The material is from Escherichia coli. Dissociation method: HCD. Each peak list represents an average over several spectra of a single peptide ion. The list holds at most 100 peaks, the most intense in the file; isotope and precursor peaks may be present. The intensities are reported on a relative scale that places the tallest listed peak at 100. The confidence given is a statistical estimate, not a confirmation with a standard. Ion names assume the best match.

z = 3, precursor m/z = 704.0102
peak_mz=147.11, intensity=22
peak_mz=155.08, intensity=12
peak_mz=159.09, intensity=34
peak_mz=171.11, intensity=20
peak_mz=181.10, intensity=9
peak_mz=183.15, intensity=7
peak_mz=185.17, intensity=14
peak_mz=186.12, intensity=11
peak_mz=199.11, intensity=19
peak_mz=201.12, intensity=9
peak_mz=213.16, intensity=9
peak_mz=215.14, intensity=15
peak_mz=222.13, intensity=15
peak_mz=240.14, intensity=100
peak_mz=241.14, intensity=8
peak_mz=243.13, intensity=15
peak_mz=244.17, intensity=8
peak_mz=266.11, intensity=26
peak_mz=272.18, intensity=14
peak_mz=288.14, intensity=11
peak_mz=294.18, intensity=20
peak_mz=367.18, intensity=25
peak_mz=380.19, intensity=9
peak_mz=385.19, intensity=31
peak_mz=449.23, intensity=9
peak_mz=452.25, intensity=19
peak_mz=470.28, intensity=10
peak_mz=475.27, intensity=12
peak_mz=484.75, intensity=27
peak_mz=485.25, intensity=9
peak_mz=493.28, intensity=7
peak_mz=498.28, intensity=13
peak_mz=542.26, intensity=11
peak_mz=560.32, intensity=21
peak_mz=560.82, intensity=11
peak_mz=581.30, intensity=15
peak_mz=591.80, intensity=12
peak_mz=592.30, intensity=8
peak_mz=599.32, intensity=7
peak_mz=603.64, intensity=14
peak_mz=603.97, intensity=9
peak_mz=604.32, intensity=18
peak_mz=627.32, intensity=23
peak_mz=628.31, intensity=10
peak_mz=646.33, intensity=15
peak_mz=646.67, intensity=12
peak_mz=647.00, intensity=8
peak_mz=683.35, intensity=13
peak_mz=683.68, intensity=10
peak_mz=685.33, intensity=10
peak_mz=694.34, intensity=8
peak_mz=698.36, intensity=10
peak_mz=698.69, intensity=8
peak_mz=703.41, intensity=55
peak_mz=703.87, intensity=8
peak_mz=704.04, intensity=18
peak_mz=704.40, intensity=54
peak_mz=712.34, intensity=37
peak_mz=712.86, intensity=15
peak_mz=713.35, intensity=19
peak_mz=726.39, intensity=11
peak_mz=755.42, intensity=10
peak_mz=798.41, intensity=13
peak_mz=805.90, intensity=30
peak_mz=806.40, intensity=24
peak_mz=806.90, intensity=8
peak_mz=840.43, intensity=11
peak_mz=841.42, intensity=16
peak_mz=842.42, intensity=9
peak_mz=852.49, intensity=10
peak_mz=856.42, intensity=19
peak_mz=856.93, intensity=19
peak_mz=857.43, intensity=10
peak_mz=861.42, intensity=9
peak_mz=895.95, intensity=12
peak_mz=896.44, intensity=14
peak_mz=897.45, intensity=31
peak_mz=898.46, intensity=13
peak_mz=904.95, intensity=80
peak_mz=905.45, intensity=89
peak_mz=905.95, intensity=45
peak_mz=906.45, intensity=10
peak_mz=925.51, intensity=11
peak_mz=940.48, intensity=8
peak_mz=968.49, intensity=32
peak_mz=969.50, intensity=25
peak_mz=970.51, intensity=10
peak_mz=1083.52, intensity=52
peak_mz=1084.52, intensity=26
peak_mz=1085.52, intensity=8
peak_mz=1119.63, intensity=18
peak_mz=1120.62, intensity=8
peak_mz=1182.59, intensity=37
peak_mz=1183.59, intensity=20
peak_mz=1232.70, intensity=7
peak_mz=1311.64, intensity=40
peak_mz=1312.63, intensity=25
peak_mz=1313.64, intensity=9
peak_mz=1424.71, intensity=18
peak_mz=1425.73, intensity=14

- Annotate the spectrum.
  147.11 [y1] | 294.18 [y2] | 452.25 [y4] | 581.30 [y5] | 712.34 [y6] | 840.43 [y7] | 897.45 [y8] | 449.23 [y8(2+)] | 968.49 [y9] | 484.75 [y9(2+)] | 1083.52 [y10] | 542.26 [y10(2+)] | 1182.59 [y11] | 591.80 [y11(2+)] | 1311.64 [y12] | 1424.71 [y13] | 712.86 [y13(2+)] | 805.90 [y14(2+)] | 904.95 [y16(2+)] | 603.64 [y16(3+)] | 895.95 [y16-18(2+)] | 171.11 [PT-28 internal] | 181.10 [PT-18 internal] | 186.12 [GK internal] | 199.11 [PT internal] | 215.14 [LE-28 internal] | 243.13 [LE internal] | 288.14 [TW internal] | 367.18 [PTW-18 internal] | 385.19 [PTW internal] | 498.28 [PTWL internal] | 627.32 [PTWLE internal] | 726.39 [PTWLEV internal] | 159.09 [imm. W] | 485.25 [y9(2+) iso1] | 592.30 [y11(2+) iso1] | 603.97 [y16(3+) iso1] | 628.31 [PTWLE internal iso1] | 713.35 [y6 iso1] | 806.40 [y14(2+) iso1] | 806.90 [y14(2+) iso2] | 896.44 [y16-18(2+) iso1] | 898.46 [y8 iso1] | 905.45 [y16(2+) iso1] | 905.95 [y16(2+) iso2] | 906.45 [y16(2+) iso3] | 969.50 [y9 iso1] | 970.51 [y9 iso2] | 1084.52 [y10 iso1] | 1085.52 [y10 iso2] | 1183.59 [y11 iso1] | 1312.63 [y12 iso1] | 1313.64 [y12 iso2] | 1425.73 [y13 iso1]

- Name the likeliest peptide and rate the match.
  EK(co2)PTWLEVDAGKMEGTFK
Conf.: 99%
Other contenders: -